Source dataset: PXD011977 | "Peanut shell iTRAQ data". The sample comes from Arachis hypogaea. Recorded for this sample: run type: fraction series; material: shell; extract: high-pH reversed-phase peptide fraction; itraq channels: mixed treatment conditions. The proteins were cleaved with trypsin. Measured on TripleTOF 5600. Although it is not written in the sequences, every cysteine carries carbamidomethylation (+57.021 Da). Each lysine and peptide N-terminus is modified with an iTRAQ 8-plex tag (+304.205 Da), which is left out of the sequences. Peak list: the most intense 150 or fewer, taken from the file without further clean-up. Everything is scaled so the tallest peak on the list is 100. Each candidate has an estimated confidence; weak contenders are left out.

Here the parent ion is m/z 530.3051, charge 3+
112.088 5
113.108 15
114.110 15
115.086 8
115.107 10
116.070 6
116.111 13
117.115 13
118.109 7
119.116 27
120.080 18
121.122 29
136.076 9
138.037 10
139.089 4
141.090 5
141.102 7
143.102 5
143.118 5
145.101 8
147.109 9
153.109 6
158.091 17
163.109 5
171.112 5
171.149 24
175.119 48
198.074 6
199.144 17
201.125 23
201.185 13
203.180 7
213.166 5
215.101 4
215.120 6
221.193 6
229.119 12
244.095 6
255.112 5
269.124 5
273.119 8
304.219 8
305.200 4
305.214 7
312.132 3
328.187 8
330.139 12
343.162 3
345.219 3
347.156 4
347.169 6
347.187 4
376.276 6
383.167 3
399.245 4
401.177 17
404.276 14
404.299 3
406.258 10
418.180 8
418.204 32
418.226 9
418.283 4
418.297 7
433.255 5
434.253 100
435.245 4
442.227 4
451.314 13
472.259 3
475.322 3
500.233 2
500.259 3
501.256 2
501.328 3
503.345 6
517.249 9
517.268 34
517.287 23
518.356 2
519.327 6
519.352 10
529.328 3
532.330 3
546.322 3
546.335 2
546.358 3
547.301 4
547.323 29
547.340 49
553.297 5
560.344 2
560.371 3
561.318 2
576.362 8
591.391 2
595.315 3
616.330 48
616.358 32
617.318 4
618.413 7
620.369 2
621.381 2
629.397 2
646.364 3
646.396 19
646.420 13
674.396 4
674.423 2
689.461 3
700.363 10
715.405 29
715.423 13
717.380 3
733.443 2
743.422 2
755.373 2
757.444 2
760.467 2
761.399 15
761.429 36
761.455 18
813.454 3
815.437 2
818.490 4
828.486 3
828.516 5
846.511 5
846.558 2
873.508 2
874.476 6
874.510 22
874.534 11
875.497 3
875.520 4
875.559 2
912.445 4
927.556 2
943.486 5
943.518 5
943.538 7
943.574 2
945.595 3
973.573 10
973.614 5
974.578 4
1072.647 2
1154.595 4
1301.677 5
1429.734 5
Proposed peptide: ELVN(deam)LVVVAGDR, probability 0.99
Mass error: -12.8 ppm
Explained intensity: 57%
Measured neutral mass: 1587.893 Da
What each peak is:
112.088	immonium R-NH3
113.108	reporter ion
114.110	reporter ion
115.107	reporter ion
116.111	reporter ion
117.115	reporter ion
118.109	reporter ion
119.116	reporter ion
121.122	reporter ion
143.118	int VA-CO
158.091	y(1)-NH3+
171.112	int VA
171.149	int VV-CO
175.119	y(1)+
199.144	int VV
201.125	int N(deam)L-CO
215.101	int VN(deam)
229.119	int N(deam)L
244.095	int AGD
273.119	y(2)-NH3+
305.214	cleaved tag
328.187	int LVN(deam)
330.139	y(3)-NH3+
343.162	int VAGD
347.169	y(3)+
401.177	y(4)-NH3+
406.258	a(1)+
418.204	y(4)+
434.253	b(1)+
472.259	y(9)++
500.259	y(5)-NH3+
501.256	y(5)-NH3+ isotope
517.268	y(5)+
519.352	a(2)+
547.340	b(2)+
616.330	y(6)+
618.413	a(3)+
646.396	b(3)+
715.405	y(7)+
733.443	a(4)+
743.422	b(4)-H2O+
761.429	b(4)+
828.516	y(8)+
846.511	a(5)+
874.510	b(5)+
875.520	b(5)+ isotope
943.518	y(9)+
945.595	a(6)+
973.573	b(6)+
974.578	b(6)+ isotope
1072.647	b(7)+